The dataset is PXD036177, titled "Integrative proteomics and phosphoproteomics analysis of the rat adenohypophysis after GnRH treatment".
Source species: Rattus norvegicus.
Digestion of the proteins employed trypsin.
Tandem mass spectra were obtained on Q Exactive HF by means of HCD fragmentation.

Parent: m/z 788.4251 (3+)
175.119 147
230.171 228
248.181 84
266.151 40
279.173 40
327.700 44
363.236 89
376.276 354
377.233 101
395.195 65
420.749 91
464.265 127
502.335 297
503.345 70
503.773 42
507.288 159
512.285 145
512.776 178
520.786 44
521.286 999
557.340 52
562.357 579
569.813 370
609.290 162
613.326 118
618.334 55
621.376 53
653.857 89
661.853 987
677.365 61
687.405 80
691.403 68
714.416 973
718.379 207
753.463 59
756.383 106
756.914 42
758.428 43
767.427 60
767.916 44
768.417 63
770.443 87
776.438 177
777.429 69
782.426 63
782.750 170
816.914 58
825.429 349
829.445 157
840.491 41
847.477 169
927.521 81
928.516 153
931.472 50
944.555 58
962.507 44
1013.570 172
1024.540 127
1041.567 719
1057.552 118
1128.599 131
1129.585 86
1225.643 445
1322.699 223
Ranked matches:
  [TMT6plex]-RGNPVSSNPPAEVDPDTILR (99%)
PTMs: a TMT 6/10/11-plex tag on the N-terminus; Formula: C98[13C]4H168N29[15N]O34; Precursor error: +3.8 ppm; Intensity explained: 77%; Cleavages seen: 14 of 19; Protein match: Polymerase delta-interacting protein 3 (Poldip3, A6HT84); Observed mass: 2362.253 Da; Stretches of unproven order: R1-N3, P15-D16, T17-L19
Ions assigned: 175.119 (y1+) | 502.335 (y4+) | 714.416 (y6+) | 829.445 (y7+) | 928.516 (y8+) | 1057.552 (y9+) | 1128.599 (y10+) | 1225.643 (y11+) | 613.326 (y11++) | 1322.699 (y12+) | 661.853 (y12++) | 557.340 (b3+) | 279.173 (b3++) | 327.700 (b4++) | 753.463 (b5+) | 377.233 (b5++) | 840.491 (b6+) | 420.749 (b6++) | 927.521 (b7+) | 464.265 (b7++) | 1041.567 (b8+) | 521.286 (b8++) | 569.813 (b9++) | 618.334 (b10++) | 653.857 (b11++) | 718.379 (b12++) | 767.916 (b13++) | 825.429 (b14++) | 931.472 (b16++) | 1024.540 (b8-NH3+) | 512.285 (b8-H2O++) | 512.776 (b8-NH3++) | 816.914 (b14-NH3++) | 1013.570 (a8+) | 782.426 (precursor-H2O+++) | 782.750 (precursor-NH3+++) | 266.151 (internal PPA) | 395.195 (internal PPAE) | 609.290 (internal PPAEVD) | 230.171 (cleaved tag) | 768.417 (b13++ M+1)